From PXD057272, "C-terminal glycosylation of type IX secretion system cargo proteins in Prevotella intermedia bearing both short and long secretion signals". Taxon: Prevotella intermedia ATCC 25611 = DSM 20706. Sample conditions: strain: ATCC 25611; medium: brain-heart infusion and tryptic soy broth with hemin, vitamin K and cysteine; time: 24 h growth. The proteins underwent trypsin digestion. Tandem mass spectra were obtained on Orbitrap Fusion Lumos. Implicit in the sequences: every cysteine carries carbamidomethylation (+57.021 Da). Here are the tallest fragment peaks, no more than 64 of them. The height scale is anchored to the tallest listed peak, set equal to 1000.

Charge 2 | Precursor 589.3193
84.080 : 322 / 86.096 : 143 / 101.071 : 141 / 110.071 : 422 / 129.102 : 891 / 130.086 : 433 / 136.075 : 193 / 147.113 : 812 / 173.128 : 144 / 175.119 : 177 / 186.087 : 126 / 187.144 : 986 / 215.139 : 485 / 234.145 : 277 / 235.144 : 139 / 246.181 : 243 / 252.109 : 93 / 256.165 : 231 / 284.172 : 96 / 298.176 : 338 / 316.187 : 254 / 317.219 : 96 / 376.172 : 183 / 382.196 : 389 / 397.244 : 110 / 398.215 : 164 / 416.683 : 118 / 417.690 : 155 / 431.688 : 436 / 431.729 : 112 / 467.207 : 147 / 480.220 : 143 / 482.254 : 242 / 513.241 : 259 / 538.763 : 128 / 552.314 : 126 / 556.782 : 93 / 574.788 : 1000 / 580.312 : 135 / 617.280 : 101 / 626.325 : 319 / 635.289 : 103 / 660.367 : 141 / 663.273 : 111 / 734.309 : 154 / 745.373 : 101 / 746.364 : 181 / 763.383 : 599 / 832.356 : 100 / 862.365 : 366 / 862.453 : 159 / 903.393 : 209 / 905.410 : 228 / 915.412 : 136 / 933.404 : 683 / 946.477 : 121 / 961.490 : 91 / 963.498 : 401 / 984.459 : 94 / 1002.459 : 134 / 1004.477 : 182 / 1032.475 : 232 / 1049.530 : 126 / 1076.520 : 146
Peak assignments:
y_1 147.113
y_2 284.172
y_4 513.241
y_5 626.325
y_6 763.383
y_6++ 382.196
y_7 862.453
y_7++ 431.729
y_8 963.498
y_8++ 482.254
b_2 215.139
b_3 316.187
b_5 552.314
y_1-H2O 129.102
y_1-NH3 130.086
y_6-H2O 745.373
y_6-NH3 746.364
y_8-NH3 946.477
b_3-H2O 298.176
b_4-H2O 397.244
a_2 187.144
parent-H2O++ 580.312
int. HINS(+27.99) 480.220
Imm-K-NH3 84.080
Imm-L/I 86.096
Imm-H 110.071
Possible identities:
1. TLTVHINS(+27.99)HK, very likely, 85%
Modified residues: formylation on S8
Chemical formula: C51H84N16O16
Calculated mass: 1176.6251 Da
Protein: alpha-L-fucosidase (CUC04_01885, A0A2G9IER4)
Species: Prevotella intermedia
Neutral mass: 1176.624 Da